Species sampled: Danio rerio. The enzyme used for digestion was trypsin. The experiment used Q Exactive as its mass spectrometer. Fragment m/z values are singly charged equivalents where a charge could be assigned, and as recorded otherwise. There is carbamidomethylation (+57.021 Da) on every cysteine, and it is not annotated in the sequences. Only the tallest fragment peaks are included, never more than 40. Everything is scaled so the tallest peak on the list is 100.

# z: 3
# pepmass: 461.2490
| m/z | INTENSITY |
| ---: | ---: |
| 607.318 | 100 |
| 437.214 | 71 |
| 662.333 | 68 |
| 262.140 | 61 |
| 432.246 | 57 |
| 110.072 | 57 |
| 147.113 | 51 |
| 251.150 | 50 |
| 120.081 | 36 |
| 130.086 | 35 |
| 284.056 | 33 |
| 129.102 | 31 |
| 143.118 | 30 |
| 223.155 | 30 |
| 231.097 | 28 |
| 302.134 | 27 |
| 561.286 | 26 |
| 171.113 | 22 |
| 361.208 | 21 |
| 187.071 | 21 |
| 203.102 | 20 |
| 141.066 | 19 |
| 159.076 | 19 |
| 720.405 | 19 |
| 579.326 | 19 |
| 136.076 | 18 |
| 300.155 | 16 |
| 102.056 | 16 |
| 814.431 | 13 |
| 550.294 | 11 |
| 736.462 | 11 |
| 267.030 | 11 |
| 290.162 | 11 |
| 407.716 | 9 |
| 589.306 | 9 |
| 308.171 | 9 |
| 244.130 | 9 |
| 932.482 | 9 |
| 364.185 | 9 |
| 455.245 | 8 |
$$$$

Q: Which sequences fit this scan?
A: HLGELGLTEAVDK (near certain)

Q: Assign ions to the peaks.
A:
| m/z | ion |
|---|---|
| 102.06 | immonium E |
| 110.07 | immonium H |
| 129.10 | y1-H2O+ |
| 130.09 | y1-NH3+ |
| 143.12 | internal LG-CO |
| 147.11 | y1+ |
| 159.08 | internal GE-CO |
| 171.11 | internal LG |
| 187.07 | internal GE |
| 203.10 | internal TE-CO |
| 223.16 | a2+ |
| 231.10 | internal TE |
| 244.13 | y2-H2O+ |
| 251.15 | b2+ |
| 262.14 | y2+ |
| 290.16 | b3-H2O+ |
| 300.16 | internal LGE |
| 302.13 | internal TEA |
| 308.17 | b3+ |
| 361.21 | y3+ |
| 407.72 | y8-H2O++ |
| 432.25 | y4+ |
| 437.21 | b4+ |
| 455.25 | prec-H2O+++ |
| 550.29 | b5+ |
| 561.29 | y5+ |
| 579.33 | a6+ |
| 589.31 | b6-H2O+ |
| 607.32 | b6+ |
| 662.33 | y6+ |
| 720.41 | b7+ |
| 814.43 | y8-H2O+ |
| 932.48 | b9-H2O+ |

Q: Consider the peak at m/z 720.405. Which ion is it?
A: Ion: b7+. m/z: 720.405. Corresponds to the first 7 residues (HLGELGL), charge 1+.

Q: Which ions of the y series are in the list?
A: y1, y2, y3, y4, y5 and y6.

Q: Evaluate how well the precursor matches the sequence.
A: That is an error of +0.2 ppm, since the calculated m/z is 461.2489.